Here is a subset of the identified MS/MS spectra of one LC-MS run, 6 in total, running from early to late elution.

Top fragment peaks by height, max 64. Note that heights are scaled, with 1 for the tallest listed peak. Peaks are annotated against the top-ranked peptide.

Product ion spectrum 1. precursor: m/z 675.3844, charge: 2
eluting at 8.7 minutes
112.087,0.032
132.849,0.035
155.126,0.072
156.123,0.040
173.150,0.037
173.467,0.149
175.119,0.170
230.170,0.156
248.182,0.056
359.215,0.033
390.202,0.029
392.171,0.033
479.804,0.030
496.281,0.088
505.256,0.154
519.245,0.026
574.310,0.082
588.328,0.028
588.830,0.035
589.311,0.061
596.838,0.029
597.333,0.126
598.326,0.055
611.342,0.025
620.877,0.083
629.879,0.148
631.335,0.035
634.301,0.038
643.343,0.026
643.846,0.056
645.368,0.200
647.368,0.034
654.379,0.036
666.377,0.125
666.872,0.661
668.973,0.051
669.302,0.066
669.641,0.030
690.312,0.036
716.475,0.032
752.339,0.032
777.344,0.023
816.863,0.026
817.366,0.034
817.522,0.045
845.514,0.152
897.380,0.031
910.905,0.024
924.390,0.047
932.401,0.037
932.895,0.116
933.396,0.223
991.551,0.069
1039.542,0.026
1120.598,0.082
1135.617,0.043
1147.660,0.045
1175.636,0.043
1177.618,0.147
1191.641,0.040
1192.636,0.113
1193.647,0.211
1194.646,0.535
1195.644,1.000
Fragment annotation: {"imm R-NH3": 112.087, "y1": 175.119, "whole tag": 230.170, "b1": 359.215, "y3": 392.171, "b4^2": 479.804, "y6^2": 496.281, "y4": 505.256, "b6^2": 588.328, "b6^2 M+1": 588.830, "y5": 634.301, "parent-H2O^2": 666.377, "parent-NH3^2": 666.872, "b2": 716.475, "a3": 817.522, "b3": 845.514, "y6": 991.551, "a6": 1147.660, "b6": 1175.636}
Proposed peptide: (tmt)-EK(tmt)EIGC(cam)R (prob. 0.98)
Calculated monoisotopic mass: 1348.7539 Da | Explained intensity: 31% | Cleavages seen: 5 of 6 | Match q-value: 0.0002

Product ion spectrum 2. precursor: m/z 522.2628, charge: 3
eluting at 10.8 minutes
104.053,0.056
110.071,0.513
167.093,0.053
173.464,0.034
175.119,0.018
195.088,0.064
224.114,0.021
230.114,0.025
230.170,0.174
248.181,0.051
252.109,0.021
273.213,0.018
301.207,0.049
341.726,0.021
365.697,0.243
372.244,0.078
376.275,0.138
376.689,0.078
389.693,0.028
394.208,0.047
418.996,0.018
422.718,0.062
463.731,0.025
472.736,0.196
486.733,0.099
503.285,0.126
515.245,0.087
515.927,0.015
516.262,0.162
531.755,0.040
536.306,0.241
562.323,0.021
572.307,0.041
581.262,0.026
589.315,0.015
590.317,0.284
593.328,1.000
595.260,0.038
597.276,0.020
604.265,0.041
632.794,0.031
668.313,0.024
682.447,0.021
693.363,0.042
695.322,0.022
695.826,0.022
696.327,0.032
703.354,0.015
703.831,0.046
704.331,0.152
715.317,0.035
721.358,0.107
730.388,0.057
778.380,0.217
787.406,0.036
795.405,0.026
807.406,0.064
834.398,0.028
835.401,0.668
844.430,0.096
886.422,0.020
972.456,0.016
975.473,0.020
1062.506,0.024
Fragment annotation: {"imm M": 104.053, "imm H": 110.071, "int GH-CO": 167.093, "int GH": 195.088, "whole tag": 230.170, "int GGH": 252.109, "a1": 273.213, "b1": 301.207, "y4^2": 365.697, "b2": 372.244, "y1": 376.275, "y5^2": 394.208, "y6^2": 422.718, "b8^2": 486.733, "b3": 503.285, "b9^2": 515.245, "parent-H2O^3": 516.262, "y8^2": 531.755, "y2": 536.306, "a4": 562.323, "b4-H2O": 572.307, "b4": 590.317, "y3": 593.328, "b10^2": 595.260, "y9^2": 597.276, "y10^2": 632.794, "a5": 693.363, "b5-H2O": 703.354, "b5": 721.358, "y4": 730.388, "b6": 778.380, "y5": 787.406, "a7": 807.406, "b7": 835.401, "y6": 844.430, "b8": 972.456, "y7": 975.473, "y8": 1062.506}
Proposed peptide: (tmt)-AAMSMGGHGC(cam)K(tmt) (prob. 0.99)
Calculated monoisotopic mass: 1563.7726 Da | Explained intensity: 83% | Cleavages seen: 10 of 10 | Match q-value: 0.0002

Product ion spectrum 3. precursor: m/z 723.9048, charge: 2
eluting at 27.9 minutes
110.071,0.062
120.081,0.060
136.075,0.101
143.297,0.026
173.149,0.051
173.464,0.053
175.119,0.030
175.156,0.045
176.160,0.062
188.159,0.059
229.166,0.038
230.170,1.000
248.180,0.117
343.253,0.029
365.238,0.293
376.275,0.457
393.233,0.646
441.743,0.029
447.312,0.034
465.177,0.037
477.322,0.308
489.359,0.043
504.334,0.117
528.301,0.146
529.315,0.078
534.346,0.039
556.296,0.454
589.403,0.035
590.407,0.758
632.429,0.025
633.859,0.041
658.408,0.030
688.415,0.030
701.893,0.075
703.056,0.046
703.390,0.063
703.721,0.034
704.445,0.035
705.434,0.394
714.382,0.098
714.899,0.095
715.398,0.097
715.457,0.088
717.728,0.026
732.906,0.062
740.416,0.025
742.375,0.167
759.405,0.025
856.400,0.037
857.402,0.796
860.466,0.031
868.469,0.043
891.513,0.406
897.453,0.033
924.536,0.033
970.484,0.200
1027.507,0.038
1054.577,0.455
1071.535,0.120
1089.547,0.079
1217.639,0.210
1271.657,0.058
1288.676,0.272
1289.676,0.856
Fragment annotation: {"imm Y": 136.075, "whole tag": 230.170, "a1": 365.238, "y1": 376.275, "b1": 393.233, "int YWD": 465.177, "y2": 477.322, "a2": 528.301, "b2": 556.296, "y3": 590.407, "y4": 705.434, "a3": 714.382, "parent-H2O^2": 714.899, "parent-NH3^2": 715.398, "b3": 742.375, "b4": 857.402, "y5": 891.513, "b5": 970.484, "y6": 1054.577, "b6": 1071.535}
Proposed peptide: (tmt)-YYWDLTK(tmt) (prob. 0.99)
Calculated monoisotopic mass: 1445.7960 Da | Explained intensity: 68% | Cleavages seen: 6 of 6 | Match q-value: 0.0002

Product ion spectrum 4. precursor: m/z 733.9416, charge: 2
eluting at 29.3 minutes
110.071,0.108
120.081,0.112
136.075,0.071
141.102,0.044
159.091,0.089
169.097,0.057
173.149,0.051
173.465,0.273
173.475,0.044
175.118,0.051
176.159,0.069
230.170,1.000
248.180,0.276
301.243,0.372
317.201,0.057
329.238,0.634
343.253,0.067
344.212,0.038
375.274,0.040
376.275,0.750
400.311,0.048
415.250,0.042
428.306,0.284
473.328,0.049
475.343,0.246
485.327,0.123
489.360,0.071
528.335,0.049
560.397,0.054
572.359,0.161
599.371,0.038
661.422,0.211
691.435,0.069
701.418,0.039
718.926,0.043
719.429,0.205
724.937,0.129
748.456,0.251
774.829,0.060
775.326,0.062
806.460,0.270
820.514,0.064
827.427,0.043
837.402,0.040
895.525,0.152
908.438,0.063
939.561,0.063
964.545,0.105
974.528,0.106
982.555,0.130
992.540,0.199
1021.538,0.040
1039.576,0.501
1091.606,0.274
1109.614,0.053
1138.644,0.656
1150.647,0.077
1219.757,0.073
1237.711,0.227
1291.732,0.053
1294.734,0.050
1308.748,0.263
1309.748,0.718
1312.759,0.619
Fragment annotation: {"imm F": 120.081, "imm W": 159.091, "whole tag": 230.170, "a1": 301.243, "b1": 329.238, "y1": 376.275, "a2": 400.311, "b2": 428.306, "y2": 475.343, "b3": 485.327, "b4": 572.359, "y3": 661.422, "a5": 691.435, "b5-H2O": 701.418, "b5": 719.429, "parent-H2O^2": 724.937, "y4": 748.456, "b6": 806.460, "y5": 895.525, "y6-H2O": 964.545, "b7-H2O": 974.528, "y6": 982.555, "b7": 992.540, "y7": 1039.576, "b8": 1091.606, "y8": 1138.644}
Proposed peptide: (tmt)-VVGSFSWVK(tmt) (prob. 0.99)
Calculated monoisotopic mass: 1465.8699 Da | Explained intensity: 63% | Cleavages seen: 8 of 8 | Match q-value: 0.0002

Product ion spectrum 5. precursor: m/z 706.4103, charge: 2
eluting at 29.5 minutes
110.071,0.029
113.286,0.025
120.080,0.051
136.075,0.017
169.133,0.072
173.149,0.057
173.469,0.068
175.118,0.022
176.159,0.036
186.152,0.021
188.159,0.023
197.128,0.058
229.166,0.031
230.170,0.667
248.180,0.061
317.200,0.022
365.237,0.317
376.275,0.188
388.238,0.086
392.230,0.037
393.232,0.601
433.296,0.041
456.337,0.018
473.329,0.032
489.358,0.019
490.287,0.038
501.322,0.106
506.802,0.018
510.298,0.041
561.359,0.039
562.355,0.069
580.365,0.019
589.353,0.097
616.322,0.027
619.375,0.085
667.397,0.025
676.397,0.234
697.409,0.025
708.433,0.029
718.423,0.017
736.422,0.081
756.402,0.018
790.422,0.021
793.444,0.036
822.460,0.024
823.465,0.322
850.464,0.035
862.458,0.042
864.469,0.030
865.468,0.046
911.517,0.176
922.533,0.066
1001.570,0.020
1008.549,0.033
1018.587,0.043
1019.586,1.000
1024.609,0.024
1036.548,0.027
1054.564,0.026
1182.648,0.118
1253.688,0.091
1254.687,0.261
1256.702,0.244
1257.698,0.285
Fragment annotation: {"imm F": 120.080, "imm Y": 136.075, "int PV-CO": 169.133, "int PV": 197.128, "whole tag": 230.170, "a1": 365.237, "y1": 376.275, "b1": 393.232, "b2": 490.287, "y7^2": 510.298, "a3": 561.359, "y2": 562.355, "b3": 589.353, "y3": 619.375, "y4": 676.397, "parent-H2O^2": 697.409, "b4": 736.422, "b5": 793.444, "y5": 823.465, "b6": 850.464, "y6": 922.533, "a7": 1008.549, "y7": 1019.586, "b7": 1036.548}
Proposed peptide: (tmt)-YPVFGGWK(tmt) (prob. 0.99)
Calculated monoisotopic mass: 1410.8066 Da | Explained intensity: 64% | Cleavages seen: 7 of 7 | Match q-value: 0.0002

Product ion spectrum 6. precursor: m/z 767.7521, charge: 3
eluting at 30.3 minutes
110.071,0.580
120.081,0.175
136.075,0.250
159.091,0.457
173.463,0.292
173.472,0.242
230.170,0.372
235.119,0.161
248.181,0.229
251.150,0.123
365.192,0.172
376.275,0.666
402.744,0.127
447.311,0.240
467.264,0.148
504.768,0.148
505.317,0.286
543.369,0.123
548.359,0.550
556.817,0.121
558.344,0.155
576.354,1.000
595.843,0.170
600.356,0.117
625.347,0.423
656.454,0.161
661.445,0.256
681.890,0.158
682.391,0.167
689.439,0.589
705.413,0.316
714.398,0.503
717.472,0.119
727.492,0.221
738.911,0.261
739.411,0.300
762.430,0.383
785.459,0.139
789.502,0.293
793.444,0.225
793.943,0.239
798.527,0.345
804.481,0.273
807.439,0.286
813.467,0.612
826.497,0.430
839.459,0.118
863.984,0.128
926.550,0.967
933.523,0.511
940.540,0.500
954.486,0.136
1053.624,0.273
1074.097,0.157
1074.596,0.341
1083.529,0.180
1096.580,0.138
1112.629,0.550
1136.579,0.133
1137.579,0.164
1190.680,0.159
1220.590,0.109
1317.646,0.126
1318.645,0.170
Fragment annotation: {"imm F": 120.081, "imm Y": 136.075, "whole tag": 230.170, "y1": 376.275, "y2": 447.311, "y3": 548.359, "b4": 558.344, "y4": 661.445, "b5": 705.413, "y6": 789.502, "b6": 804.481, "b7": 933.523, "b8": 1096.580}
Proposed peptide: (tmt)-SGIAFVEYESEAGAITAK(tmt) (prob. 0.99)
Calculated monoisotopic mass: 2300.2306 Da | Explained intensity: 23% | Cleavages seen: 10 of 17 | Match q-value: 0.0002

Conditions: This sample is of Thermochaetoides thermophila origin. Sample conditions: strain: CGMCC 3.17990; material: mycelium; medium: CCM medium; time: 3 days growth; temperature: 30, 50 and 55 °C mixed in one TMT set; fraction: 15. The digesting enzyme was trypsin. Acquisition: HCD on Q Exactive Plus.